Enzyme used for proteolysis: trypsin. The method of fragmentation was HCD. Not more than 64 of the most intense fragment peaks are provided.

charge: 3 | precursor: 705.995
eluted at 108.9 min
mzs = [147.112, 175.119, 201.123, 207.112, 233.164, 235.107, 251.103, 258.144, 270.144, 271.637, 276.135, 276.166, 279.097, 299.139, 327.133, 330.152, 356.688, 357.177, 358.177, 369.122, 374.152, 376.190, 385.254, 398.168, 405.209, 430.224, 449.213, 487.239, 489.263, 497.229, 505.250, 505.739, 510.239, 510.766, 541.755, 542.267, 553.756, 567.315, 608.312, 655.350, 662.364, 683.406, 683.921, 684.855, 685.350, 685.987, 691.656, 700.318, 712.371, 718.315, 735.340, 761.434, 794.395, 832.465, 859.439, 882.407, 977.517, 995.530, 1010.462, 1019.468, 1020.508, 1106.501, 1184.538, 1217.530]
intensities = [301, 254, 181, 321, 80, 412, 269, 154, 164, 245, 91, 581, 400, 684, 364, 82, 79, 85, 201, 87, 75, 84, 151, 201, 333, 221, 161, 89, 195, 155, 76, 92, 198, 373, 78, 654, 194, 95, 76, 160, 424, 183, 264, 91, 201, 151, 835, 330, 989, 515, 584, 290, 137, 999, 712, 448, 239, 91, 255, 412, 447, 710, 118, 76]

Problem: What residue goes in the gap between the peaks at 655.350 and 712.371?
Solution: They sit 57.021 apart, and that matches glycine (G) (residue mass 57.021).

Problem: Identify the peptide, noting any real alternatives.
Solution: [Carbamyl]-RYEKDFQSC[Carbamidomethyl]FGLHETR
Probability: 98%
Competing matches: none found

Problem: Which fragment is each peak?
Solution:
175.12  y1
258.14  internal EK
271.64  y4(2+)
276.14  internal FQ
276.17  y2
356.69  y6(2+)
405.21  y3
430.22  y7(2+)
505.74  b7(2+)
510.24  y8(2+)
542.27  y4
553.76  y9(2+)
655.35  y5
700.32  precursor-NH3(3+)
712.37  y6
718.32  b5-NH3
735.34  b5
859.44  y7
882.41  b6
1010.46  b7
1019.47  y8
1106.50  y9
1217.53  y10-NH3

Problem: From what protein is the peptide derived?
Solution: SIN3-HDAC complex-associated factor (SINHCAF, Q9NP50), residues 33 to 48.

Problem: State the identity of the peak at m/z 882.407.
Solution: The peak at m/z 882.407 is b6: the first 6 residues (RYEKDF), charge 1+.

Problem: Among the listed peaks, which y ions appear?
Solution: y1, y2, y3, y4, y5, y6, y7, y8 and y9.